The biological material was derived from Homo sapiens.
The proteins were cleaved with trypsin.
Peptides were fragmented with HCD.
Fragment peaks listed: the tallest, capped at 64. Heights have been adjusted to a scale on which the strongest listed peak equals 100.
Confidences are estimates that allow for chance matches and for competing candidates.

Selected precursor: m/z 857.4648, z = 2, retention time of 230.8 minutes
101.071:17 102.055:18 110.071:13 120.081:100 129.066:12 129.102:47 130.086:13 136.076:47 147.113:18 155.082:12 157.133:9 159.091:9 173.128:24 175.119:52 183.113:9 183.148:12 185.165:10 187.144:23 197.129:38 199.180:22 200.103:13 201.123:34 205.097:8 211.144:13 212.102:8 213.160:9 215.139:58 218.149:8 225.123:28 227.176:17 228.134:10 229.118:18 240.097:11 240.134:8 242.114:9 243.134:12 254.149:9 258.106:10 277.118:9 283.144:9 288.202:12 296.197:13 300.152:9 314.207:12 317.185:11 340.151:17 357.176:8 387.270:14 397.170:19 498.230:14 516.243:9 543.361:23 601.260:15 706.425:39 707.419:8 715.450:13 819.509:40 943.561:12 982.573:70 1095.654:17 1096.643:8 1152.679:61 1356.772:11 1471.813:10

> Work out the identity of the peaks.
175.119	y1
288.202	y2
387.270	y3
543.361	y5
706.425	y6
819.509	y7
982.573	y8
1095.654	y9
1152.679	y10
1356.772	y12
243.134	b2
225.123	b2-H2O
340.151	b3-H2O
397.170	b4-H2O
601.260	b6-H2O
102.055	a1
215.139	a2
185.165	internal-VL-CO
201.123	internal-LD-CO
205.097	internal-GF
213.160	internal-VL
229.118	internal-LD
120.081	imm F
136.076	imm Y

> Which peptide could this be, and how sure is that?
ELDGFGLYLYGVVLR, 99%

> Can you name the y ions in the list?
y1, y2, y3, y5, y6, y7, y8, y9, y10 and y12.